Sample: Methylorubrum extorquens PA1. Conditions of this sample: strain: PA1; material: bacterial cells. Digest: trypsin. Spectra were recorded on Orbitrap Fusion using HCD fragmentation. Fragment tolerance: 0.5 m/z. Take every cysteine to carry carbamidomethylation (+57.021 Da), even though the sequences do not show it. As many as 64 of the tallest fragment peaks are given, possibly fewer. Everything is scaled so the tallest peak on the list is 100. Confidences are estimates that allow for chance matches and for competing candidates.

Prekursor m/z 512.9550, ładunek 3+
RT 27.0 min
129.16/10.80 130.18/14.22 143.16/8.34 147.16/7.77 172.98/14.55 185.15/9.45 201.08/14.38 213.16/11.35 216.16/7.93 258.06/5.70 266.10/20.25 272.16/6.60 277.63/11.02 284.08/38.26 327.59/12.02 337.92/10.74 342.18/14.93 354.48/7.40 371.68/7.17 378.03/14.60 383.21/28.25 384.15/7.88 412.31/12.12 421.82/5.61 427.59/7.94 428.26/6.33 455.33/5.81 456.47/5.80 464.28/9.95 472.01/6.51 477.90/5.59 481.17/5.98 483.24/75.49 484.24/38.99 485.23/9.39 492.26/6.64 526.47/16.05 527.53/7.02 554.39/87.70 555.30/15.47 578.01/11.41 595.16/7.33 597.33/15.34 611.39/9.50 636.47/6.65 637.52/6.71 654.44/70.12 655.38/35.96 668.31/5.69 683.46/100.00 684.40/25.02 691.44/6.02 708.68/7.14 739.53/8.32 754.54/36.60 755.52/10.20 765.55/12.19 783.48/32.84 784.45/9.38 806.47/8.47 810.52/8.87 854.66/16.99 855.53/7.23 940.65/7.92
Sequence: RIAAAAEAEGITVHK
Certainty: near certain
Also possible: none
Theoretical neutral mass: 1535.8420 Da; Mass error: +0.8 ppm; Intensity explained: 71%; From protein: S-methyl-5'-thioadenosine phosphorylase (mtnP, A0AAX3WB10); Location: 140-154; Organism: Methylorubrum extorquens; Measured neutral mass: 1535.843 Da; Stretches of unproven order: R1-A4, I11-T12
Annotated peaks:
129.16/10.80[a1 or y1-H2O] 130.18/14.22[y1-NH3] 143.16/8.34[?] 147.16/7.77[y1] 172.98/14.55[?] 185.15/9.45[?] 201.08/14.38[?] 213.16/11.35[?] 216.16/7.93[?] 258.06/5.70[?] 266.10/20.25[y2-H2O] 272.16/6.60[?] 277.63/11.02[b6++] 284.08/38.26[y2] 327.59/12.02[?] 337.92/10.74[?] 342.18/14.93[b7++] 354.48/7.40[?] 371.68/7.17[?] 378.03/14.60[b8++] 383.21/28.25[y3] 384.15/7.88[y3 M+1] 412.31/12.12[b4] 421.82/5.61[?] 427.59/7.94[?] 428.26/6.33[?] 455.33/5.81[?] 456.47/5.80[?] 464.28/9.95[?] 472.01/6.51[?] 477.90/5.59[?] 481.17/5.98[?] 483.24/75.49[b5] 484.24/38.99[?] 485.23/9.39[?] 492.26/6.64[y9++] 526.47/16.05[a6] 527.53/7.02[?] 554.39/87.70[b6] 555.30/15.47[b6 M+1] 578.01/11.41[b12++] 595.16/7.33[?] 597.33/15.34[y5] 611.39/9.50[?] 636.47/6.65[y6-H2O] 637.52/6.71[?] 654.44/70.12[y6] 655.38/35.96[y6 M+1] 668.31/5.69[?] 683.46/100.00[b7] 684.40/25.02[b7 M+1] 691.44/6.02[?] 708.68/7.14[?] 739.53/8.32[?] 754.54/36.60[b8] 755.52/10.20[b8 M+1] 765.55/12.19[?] 783.48/32.84[y7] 784.45/9.38[y7 M+1] 806.47/8.47[?] 810.52/8.87[?] 854.66/16.99[y8] 855.53/7.23[y8 M+1] 940.65/7.92[b10]